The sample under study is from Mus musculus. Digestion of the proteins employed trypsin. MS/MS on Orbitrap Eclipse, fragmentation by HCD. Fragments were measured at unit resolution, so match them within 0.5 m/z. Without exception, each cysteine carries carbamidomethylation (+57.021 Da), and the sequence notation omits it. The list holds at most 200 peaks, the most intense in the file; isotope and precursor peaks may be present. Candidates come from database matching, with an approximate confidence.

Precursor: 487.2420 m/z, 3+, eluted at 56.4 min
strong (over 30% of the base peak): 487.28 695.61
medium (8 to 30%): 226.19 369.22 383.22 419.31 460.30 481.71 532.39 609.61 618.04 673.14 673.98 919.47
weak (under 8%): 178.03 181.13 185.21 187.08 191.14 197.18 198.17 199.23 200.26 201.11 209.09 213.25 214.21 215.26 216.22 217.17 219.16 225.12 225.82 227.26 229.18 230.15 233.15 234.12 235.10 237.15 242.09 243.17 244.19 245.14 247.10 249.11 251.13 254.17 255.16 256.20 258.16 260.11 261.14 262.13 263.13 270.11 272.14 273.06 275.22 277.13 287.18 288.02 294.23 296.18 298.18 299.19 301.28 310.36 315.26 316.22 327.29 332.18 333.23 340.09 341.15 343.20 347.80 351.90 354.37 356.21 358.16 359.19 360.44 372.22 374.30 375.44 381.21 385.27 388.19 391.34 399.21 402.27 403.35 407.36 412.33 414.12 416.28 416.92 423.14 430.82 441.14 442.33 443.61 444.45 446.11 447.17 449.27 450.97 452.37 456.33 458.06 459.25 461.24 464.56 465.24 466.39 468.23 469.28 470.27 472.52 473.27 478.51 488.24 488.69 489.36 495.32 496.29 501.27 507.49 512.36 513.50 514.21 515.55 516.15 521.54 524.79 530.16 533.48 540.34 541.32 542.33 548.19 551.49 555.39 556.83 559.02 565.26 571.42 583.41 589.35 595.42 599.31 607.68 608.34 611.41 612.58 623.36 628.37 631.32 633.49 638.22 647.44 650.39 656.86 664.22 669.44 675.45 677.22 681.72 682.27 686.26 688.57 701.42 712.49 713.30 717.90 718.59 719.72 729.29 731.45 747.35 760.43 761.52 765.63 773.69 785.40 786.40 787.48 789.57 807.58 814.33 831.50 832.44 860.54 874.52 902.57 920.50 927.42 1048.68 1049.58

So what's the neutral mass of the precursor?
(m/z − 1.00728) × 3 = 1458.704 Da.

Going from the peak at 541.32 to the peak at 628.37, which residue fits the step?
The interval measures 87.05 and matches serine (S), residue mass 87.03.

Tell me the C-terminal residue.
The residue is arginine (R).

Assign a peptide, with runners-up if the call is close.
PQWESHYLFPR (prob. 99%)

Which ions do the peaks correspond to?
a_2 = 198.17 | b_2 = 226.19 | y_2 = 272.14 | b_6²⁺ = 383.22 | b_3 = 412.33 | y_6²⁺ = 416.92 | y_3 = 419.31 | y_7²⁺ = 460.30 | precursor-H2O³⁺ = 481.71 | b_8²⁺ = 521.54 | y_8²⁺ = 524.79 | y_4 = 532.39 | y_4+i = 533.48 | b_4 = 541.32 | b_4+i = 542.33 | y_9²⁺ = 618.04 | b_5 = 628.37 | y_5 = 695.61 | y_6 = 832.44 | y_7 = 919.47 | y_7+i = 920.50 | y_8 = 1048.68 | y_8+i = 1049.58

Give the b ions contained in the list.
b2, b3, b4, b5, b6 and b8.

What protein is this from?
Nucleolar complex protein 4 homolog (Noc4l, Q8BHY2), residues 137 to 147.